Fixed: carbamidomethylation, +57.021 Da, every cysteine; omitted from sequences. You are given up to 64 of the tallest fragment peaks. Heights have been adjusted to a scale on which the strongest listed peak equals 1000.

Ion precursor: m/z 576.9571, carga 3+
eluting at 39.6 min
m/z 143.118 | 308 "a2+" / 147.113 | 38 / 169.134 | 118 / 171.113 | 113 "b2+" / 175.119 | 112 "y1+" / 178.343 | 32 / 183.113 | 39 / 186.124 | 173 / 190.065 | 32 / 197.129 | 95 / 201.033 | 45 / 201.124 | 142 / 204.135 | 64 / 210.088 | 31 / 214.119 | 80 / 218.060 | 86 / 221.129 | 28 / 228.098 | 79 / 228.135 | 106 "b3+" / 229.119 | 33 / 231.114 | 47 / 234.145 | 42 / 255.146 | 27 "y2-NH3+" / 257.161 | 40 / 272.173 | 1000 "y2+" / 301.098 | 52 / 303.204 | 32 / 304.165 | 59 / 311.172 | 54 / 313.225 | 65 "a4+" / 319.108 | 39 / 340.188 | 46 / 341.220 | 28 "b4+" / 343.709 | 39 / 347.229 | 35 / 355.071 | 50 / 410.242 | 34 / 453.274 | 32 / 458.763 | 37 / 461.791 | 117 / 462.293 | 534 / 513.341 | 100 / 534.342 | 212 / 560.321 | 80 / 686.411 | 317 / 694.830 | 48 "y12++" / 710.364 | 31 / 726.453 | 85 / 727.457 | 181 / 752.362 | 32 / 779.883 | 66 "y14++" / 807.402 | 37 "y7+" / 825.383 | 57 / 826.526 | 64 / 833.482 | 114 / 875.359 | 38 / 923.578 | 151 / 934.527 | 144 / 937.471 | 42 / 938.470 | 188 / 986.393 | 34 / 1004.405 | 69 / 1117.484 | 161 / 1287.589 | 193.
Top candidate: GLGLLESDHGLYSDPR
ID confidence: 90%
Modifications: none; Error: +0.9 ppm; Intensity explained: 29%; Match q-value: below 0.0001; Order not fixed by the main ion series: G1-L2, L5-H9, G10-D14

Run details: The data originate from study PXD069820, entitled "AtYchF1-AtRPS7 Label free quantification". The sample is from Arabidopsis thaliana. Sample details: material: whole seedlings; time: 11 days old. For digestion, trypsin was used. Run on Orbitrap Fusion Lumos, fragmented with HCD.